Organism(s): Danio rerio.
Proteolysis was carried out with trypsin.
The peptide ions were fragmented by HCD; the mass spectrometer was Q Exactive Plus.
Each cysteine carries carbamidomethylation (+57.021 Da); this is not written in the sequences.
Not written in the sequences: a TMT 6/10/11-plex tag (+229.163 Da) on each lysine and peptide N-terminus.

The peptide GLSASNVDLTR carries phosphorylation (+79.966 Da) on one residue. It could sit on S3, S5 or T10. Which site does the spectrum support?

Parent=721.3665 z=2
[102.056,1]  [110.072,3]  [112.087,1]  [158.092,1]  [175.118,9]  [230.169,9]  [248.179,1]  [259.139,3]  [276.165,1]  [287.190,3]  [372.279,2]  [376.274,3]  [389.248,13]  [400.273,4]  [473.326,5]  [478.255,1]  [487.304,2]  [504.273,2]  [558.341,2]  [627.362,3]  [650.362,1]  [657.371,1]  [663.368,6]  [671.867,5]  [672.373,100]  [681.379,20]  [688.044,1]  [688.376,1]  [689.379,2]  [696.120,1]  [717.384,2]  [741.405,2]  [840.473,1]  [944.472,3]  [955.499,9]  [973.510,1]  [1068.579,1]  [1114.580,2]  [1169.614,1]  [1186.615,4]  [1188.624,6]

The site is S5: GLSAS[+79.9663]NVDLTR. It is S5, and not S3, that fits b3 at 487.304 and b4 at 558.341. On the basis of y3 at 389.248, y4 at 504.273 and y6 at 717.384, the site that fits is S5, not T10.

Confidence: 99%
Peak assignments: 112.087: Imm-R-NH3; 158.092: y1-NH3; 175.118: y1; 230.169: tag ion; 259.139: y2-NH3; 276.165: y2; 287.190: b1; 372.279: a2; 389.248: y3; 400.273: b2; 487.304: b3; 504.273: y4; 558.341: b4; 627.362: b5-H3PO4; 672.373: p-H3PO4(2+); 717.384: y6; 741.405: b6-H3PO4; 840.473: b7-H3PO4; 944.472: y9-H3PO4; 955.499: b8-H3PO4; 1068.579: b9-H3PO4